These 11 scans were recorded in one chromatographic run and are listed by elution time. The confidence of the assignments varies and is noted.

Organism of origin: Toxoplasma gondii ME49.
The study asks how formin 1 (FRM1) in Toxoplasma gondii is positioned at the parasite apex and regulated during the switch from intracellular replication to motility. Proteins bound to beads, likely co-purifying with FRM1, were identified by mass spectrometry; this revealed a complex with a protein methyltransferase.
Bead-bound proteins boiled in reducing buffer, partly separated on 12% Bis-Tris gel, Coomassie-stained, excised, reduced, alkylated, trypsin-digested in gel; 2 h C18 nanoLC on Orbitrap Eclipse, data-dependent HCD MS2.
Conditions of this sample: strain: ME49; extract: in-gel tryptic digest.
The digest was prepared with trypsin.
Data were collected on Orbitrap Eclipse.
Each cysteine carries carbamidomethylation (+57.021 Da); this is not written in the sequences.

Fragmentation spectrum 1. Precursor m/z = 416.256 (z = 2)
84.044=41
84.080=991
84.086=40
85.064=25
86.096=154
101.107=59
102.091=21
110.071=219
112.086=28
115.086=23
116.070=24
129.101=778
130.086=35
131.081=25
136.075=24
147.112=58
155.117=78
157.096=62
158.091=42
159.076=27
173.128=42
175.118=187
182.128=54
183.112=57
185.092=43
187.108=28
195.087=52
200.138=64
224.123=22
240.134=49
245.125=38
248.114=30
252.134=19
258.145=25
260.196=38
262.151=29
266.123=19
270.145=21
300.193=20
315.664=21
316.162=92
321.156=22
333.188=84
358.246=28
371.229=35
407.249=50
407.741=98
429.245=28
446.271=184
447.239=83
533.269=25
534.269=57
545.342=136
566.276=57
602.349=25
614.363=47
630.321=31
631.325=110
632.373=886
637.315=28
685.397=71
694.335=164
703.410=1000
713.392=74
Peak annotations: 175.118 y1+, 262.151 y2+, 333.188 y3+, 446.271 y4+, 545.342 y5+, 632.373 y6+, 703.410 y7+, 200.138 b2+, 158.091 y1-NH3+, 245.125 y2-NH3+, 316.162 y3-NH3+, 429.245 y4-NH3+, 614.363 y6-H2O+, 685.397 y7-H2O+, 182.128 b2-H2O+, 183.112 b2-NH3+, 270.145 b3-NH3+, 101.107 a1+, 407.249 prec-H2O++, 407.741 prec-NH3++, 131.081 internal AS-CO, 159.076 internal AS, 187.108 internal SV, 240.134 internal ASV-H2O, 258.145 internal ASV, 300.193 internal SVL, 371.229 internal ASVL, 84.080 K-NH3 immonium, 86.096 L/I immonium, 112.086 R-NH3 immonium
Interpretation: KASVLASR
P(correct): 99%
Runners-up: none close
PTMs: none
Order not fixed by the main ion series: none

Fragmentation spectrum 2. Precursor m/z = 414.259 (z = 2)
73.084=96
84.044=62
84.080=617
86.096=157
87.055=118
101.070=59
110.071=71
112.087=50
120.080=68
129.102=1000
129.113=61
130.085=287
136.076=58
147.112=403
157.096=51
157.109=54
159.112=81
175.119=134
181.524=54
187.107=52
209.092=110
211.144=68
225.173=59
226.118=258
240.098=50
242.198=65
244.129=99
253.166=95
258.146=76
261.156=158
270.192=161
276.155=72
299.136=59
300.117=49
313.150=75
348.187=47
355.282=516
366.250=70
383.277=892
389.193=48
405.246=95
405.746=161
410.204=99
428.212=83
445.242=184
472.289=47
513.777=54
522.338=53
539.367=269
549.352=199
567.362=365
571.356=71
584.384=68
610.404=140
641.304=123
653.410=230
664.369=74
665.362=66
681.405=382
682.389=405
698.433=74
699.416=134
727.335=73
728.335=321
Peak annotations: 147.112 y1+, 261.156 y2+, 348.187 y3+, 445.242 y4+, 270.192 b2+, 383.277 b3+, 567.362 b5+, 681.405 b6+, 129.102 y1-H2O+, 130.085 y1-NH3+, 244.129 y2-NH3+, 428.212 y4-NH3+, 253.166 b2-NH3+, 366.250 b3-NH3+, 549.352 b5-H2O+, 129.113 a1+, 242.198 a2+, 355.282 a3+, 539.367 a5+, 653.410 a6+, 405.746 prec-NH3++, 211.144 internal IP, 299.136 internal PSN, 84.080 K-NH3 immonium, 86.096 L/I immonium, 87.055 N immonium, 112.087 R-NH3 immonium
Interpretation: RLIPSNK
P(correct): 99%
Runners-up: none close
PTMs: none
Order not fixed by the main ion series: R1-L2

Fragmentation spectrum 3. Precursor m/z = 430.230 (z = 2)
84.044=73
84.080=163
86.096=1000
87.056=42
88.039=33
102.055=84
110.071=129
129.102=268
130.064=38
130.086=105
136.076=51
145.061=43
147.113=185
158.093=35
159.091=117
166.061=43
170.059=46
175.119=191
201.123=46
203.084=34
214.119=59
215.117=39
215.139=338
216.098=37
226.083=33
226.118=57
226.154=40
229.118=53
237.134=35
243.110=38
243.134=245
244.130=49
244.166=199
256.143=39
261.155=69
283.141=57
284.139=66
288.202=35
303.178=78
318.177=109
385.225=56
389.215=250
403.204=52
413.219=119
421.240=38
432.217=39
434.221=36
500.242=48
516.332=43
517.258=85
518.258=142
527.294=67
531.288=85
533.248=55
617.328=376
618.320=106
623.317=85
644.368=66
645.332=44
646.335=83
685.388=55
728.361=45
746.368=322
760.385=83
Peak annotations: 147.113 y1+, 261.155 y2+, 318.177 y3+, 389.215 y4+, 518.258 y5+, 617.328 y6+, 746.368 y7+, 243.134 b2+, 129.102 y1-H2O+, 130.086 y1-NH3+, 244.130 y2-NH3+, 500.242 y5-H2O+, 728.361 y7-H2O+, 215.139 a2+, 201.123 internal EV-CO, 229.118 internal EV, 243.110 internal AGN, 84.044 E-H2O immonium, 84.080 K-NH3 immonium, 86.096 L/I immonium, 87.056 N immonium, 102.055 E immonium
Interpretation: IEVEAGNK
P(correct): 99%
Runners-up: none close
PTMs: none
Order not fixed by the main ion series: none

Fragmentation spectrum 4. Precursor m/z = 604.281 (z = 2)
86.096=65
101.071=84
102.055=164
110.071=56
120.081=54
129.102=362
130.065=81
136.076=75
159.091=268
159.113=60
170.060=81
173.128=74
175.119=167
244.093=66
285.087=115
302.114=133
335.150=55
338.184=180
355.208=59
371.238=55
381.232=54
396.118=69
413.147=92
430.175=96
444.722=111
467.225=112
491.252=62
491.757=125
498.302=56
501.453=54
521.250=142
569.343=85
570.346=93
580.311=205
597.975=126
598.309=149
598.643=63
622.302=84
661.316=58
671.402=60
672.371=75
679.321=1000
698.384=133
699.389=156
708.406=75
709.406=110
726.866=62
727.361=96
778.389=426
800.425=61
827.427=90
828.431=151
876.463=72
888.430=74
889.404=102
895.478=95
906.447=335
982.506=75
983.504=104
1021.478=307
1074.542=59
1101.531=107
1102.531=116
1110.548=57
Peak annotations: 175.119 y1+, 335.150 y2+, 521.250 y4+, 622.302 y5+, 679.321 y6+, 778.389 y7+, 906.447 y8+, 1021.478 y9+, 302.114 b2+, 430.175 b3+, 661.316 y6-H2O+, 888.430 y8-H2O+, 444.722 y8-H2O++, 413.147 b3-NH3+, 244.093 internal DQ, 101.071 Q immonium, 159.091 W immonium
Interpretation: WDQVGTSVCR
P(correct): 99%
Runners-up: none close
PTMs: only the fixed ones
Order not fixed by the main ion series: S7-V8
Probably mixed in: RLEVAEESGEKIEYR (3+, m/z 603.31): 338.184 y2+, 467.225 y3+, 498.302 b4+, 569.343 b5+, 580.311 y4+, 698.384 b6+, 708.406 y5+, 827.427 b7+, 1110.548 y9+

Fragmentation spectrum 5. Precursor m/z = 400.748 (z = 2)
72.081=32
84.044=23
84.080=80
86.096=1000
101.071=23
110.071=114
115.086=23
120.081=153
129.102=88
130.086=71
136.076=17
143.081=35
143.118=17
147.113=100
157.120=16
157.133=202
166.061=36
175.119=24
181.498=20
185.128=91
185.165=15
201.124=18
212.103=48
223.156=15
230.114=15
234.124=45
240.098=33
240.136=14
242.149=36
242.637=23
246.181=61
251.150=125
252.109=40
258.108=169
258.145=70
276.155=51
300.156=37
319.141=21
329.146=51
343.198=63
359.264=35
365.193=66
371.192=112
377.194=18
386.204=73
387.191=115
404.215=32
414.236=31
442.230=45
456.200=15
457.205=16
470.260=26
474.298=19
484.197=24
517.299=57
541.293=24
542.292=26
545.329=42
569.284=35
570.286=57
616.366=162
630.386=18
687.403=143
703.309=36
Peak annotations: 147.113 y1+, 246.181 y2+, 359.264 y3+, 545.329 y5+, 616.366 y6+, 687.403 y7+, 185.128 b2+, 442.230 b5+, 129.102 y1-H2O+, 130.086 y1-NH3+, 157.133 a2+, 414.236 a5+, 115.086 internal AA-CO, 143.081 internal AA, 258.108 internal AAD, 300.156 internal ADL, 329.146 internal AAAD, 371.192 internal AADL, 72.081 V immonium, 84.080 K-NH3 immonium, 86.096 L/I immonium
Interpretation: LAAADLVK
P(correct): 99%
Runners-up: none close
PTMs: none
Order not fixed by the main ion series: A4-D5

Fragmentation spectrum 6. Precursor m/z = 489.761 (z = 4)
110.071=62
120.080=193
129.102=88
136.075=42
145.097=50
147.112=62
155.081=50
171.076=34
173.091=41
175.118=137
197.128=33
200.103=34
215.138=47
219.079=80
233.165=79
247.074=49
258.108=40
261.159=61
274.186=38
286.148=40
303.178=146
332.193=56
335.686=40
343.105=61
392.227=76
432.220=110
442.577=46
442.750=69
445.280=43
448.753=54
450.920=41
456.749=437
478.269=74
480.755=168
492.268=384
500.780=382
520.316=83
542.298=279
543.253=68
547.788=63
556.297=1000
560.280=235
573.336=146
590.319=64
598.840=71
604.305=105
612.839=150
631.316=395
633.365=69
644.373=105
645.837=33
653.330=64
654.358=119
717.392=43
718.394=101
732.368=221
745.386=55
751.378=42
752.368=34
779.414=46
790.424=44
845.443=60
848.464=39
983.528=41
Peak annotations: 175.118 y1+, 303.178 y2+, 432.220 y3+, 560.280 y4+, 631.316 y5+, 732.368 y6+, 845.443 y7+, 335.686 b5++, 392.227 b6++, 456.749 b7++, 983.528 b8+, 492.268 b8++, 556.297 b9++, 612.839 b10++, 442.577 b11+++, 286.148 y2-NH3+, 543.253 y4-NH3+, 653.330 b5-NH3+, 547.788 b9-NH3++, 654.358 b11-H2O++, 145.097 internal TA-CO, 155.081 internal TA-H2O, 173.091 internal TA, 197.128 internal LT-H2O, 200.103 internal AQ, 215.138 internal LT, 258.108 internal QE
Interpretation: RRVEELEAQLTAQEQR
P(correct): 99%
Runners-up: none close
PTMs: none
Order not fixed by the main ion series: R1-E5

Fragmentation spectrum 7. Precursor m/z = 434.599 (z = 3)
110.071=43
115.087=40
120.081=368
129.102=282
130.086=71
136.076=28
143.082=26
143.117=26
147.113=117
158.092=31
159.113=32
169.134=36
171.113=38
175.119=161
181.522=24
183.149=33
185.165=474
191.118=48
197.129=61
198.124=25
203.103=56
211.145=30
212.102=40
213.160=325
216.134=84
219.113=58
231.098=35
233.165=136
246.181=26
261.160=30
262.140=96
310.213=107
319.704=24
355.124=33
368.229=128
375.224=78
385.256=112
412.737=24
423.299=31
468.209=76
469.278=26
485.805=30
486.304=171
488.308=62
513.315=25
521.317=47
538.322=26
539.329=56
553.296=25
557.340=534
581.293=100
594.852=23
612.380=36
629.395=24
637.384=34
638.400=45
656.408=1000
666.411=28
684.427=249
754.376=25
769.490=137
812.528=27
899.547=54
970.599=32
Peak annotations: 147.113 y1+, 262.140 y2+, 375.224 y3+, 488.308 y4+, 684.427 y6+, 812.528 y7+, 899.547 y8+, 970.599 y9+, 485.805 y9++, 521.317 y10++, 594.852 y11++, 261.160 b2+, 129.102 y1-H2O+, 130.086 y1-NH3+, 666.411 y6-H2O+, 233.165 a2+, 310.213 internal PVI, 423.299 internal PVII, 538.322 internal PVIID, 120.081 F immonium
Interpretation: IFAASKPVIIDK
P(correct): 99%
Runners-up: none close
PTMs: none
Order not fixed by the main ion series: P7-V8
Probably mixed in: VLVATPLR (2+, m/z 434.78): 175.119 y1+, 213.160 b2+, 385.256 y3+, 486.304 y4+, 557.340 y5+, 656.408 y6+, 769.490 y7+

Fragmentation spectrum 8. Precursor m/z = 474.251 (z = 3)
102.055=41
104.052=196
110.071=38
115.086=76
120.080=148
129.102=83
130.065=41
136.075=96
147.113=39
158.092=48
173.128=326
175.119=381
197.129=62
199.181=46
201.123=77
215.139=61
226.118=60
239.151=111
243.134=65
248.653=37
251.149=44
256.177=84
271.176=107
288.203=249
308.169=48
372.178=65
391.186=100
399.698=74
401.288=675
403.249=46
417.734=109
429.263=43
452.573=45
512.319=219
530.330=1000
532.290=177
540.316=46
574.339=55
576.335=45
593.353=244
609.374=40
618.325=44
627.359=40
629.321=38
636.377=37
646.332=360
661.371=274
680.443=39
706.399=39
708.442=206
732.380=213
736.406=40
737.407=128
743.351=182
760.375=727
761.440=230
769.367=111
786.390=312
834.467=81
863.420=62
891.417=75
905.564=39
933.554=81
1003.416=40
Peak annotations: 175.119 y1+, 288.203 y2+, 401.288 y3+, 530.330 y4+, 661.371 y5+, 256.177 b2+, 403.249 b3+, 532.290 b4+, 646.332 b5+, 760.375 b6+, 891.417 b7+, 158.092 y1-NH3+, 271.176 y2-NH3+, 512.319 y4-H2O+, 239.151 b2-NH3+, 120.080 b2-NH3++, 743.351 b6-NH3+, 372.178 b6-NH3++, 732.380 a6+, 863.420 a7+, 215.139 internal EL-CO, 243.134 internal EL, 102.055 E immonium, 104.052 M immonium
Interpretation: VRFENNMELLR
P(correct): 99%
Runners-up: none close
PTMs: none
Order not fixed by the main ion series: V1-R2

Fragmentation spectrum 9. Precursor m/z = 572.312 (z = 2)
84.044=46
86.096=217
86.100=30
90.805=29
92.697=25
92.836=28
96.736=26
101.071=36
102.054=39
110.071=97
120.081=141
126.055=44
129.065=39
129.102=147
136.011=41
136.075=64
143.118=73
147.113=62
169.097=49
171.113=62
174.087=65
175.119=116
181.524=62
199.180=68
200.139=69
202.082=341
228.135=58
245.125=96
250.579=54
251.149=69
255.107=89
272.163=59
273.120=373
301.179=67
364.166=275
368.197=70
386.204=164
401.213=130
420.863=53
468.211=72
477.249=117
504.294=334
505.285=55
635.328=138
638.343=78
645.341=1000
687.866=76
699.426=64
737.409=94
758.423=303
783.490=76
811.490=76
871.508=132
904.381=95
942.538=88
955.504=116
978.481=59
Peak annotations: 147.113 y1+, 364.166 y3+, 477.249 y4+, 645.341 y6+, 758.423 y7+, 871.508 y8+, 942.538 y9+, 202.082 b2+, 273.120 b3+, 386.204 b4+, 129.102 y1-H2O+, 255.107 b3-H2O+, 368.197 b4-H2O+, 174.087 a2+, 245.125 a3+, 169.097 internal PA, 272.163 internal SAL, 86.096 L/I immonium
Interpretation: NSALLPAICGK
P(correct): 99%
Runners-up: none close
PTMs: only the fixed ones
Order not fixed by the main ion series: N1-S2, P6-A7, C9-G10

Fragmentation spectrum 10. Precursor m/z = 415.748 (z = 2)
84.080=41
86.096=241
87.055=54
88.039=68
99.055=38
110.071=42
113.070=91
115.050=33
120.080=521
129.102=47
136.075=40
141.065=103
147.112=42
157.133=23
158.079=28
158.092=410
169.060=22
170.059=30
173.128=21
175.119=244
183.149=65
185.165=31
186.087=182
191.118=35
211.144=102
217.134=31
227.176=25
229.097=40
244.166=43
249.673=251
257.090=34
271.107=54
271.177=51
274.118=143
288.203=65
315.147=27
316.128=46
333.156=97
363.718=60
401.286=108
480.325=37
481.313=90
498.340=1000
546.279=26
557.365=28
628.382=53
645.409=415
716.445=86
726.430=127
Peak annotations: 175.119 y1+, 288.203 y2+, 401.286 y3+, 498.340 y4+, 249.673 y4++, 645.409 y5+, 716.445 y6+, 186.087 b2+, 333.156 b3+, 271.177 y2-NH3+, 481.313 y4-NH3+, 628.382 y5-NH3+, 169.060 b2-NH3+, 315.147 b3-H2O+, 316.128 b3-NH3+, 87.055 a1+, 158.092 a2+, 183.149 internal PL-CO, 211.144 internal PL, 227.176 internal LL, 86.096 L/I immonium, 120.080 F immonium
Interpretation: NAFPLLR
P(correct): 99%
Runners-up: none close
PTMs: none
Order not fixed by the main ion series: none

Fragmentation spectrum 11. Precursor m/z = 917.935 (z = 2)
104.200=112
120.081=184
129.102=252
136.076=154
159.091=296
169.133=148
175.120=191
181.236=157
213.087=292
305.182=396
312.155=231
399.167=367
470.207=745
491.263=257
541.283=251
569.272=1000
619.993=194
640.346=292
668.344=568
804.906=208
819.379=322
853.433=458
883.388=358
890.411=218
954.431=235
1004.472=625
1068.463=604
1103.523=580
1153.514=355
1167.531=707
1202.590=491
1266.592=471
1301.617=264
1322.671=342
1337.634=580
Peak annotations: 305.182 y3+, 491.263 y4+, 883.388 y8+, 954.431 y9+, 1068.463 y10+, 1167.531 y11+, 1266.592 y12+, 1337.634 y13+, 312.155 b3+, 569.272 b5+, 668.344 b6+, 129.102 y1-H2O+, 819.379 y8-CH4SO+, 169.133 a2+, 640.346 a6+, 213.087 internal PD, 399.167 internal PDW, 470.207 internal PDWA, 159.091 W immonium
Interpretation: VPDWAVVNAGM[Oxidation]GMWTGK
P(correct): 60%
Runners-up: VPDWAVVNAGMGM[Oxidation]WTGK - 40%